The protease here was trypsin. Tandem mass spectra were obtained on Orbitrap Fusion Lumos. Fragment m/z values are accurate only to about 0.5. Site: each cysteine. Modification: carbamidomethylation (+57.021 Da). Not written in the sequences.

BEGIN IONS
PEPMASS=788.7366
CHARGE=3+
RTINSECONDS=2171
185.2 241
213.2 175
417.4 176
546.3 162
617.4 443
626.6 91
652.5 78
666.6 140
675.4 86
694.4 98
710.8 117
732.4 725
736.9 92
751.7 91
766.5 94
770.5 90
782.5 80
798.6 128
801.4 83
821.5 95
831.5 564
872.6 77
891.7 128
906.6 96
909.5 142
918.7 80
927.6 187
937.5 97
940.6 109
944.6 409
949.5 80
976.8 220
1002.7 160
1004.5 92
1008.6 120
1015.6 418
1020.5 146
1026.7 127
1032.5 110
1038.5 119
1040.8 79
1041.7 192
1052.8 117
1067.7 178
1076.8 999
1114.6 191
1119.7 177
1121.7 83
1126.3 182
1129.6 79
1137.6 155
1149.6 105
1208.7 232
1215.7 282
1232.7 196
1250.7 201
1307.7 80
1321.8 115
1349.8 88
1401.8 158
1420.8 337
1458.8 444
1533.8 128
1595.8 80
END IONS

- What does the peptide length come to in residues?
  Its length is 24 residues.

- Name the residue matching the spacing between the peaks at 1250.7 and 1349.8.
  The observed gap, 99.1, agrees with the residue mass of valine (V), 99.1.

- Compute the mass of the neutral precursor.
  (m/z − 1.00728) × 3 = 2363.188 Da.

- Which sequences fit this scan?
  IVAEVADAHGWTVALVDAEGGGAR 0.99

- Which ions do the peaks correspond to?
  185.2: a2
213.2: b2
417.4: y5
546.3: y6
617.4: y7
666.6: b13-H2O++
675.4: b13++
710.8: b14++
732.4: y8
798.6: y16++
831.5: y9
891.7: y18++
906.6: b9
944.6: y10
976.8: y20++
1015.6: y11
1040.8: y21++
1067.7: y22-H2O++
1076.8: y22++
1114.6: y12
1121.7: a11
1126.3: y23++
1149.6: b11
1215.7: y13
1232.7: b12-H2O
1250.7: b12
1349.8: b13
1401.8: y14
1420.8: b14
1458.8: y15
1533.8: b15
1595.8: y16

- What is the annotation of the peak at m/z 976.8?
  At m/z 976.8: y20++, corresponding to the last 20 residues (VADAHGWTVALVDAEGGGAR), charge 2+.

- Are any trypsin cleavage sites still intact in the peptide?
  Missed sites: 0.

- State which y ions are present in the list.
  y5, y6, y7, y8, y9, y10, y11, y12, y13, y14, y15, y16, y18, y20, y21, y22 and y23.

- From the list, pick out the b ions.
  b2, b9, b11, b12, b13, b14 and b15.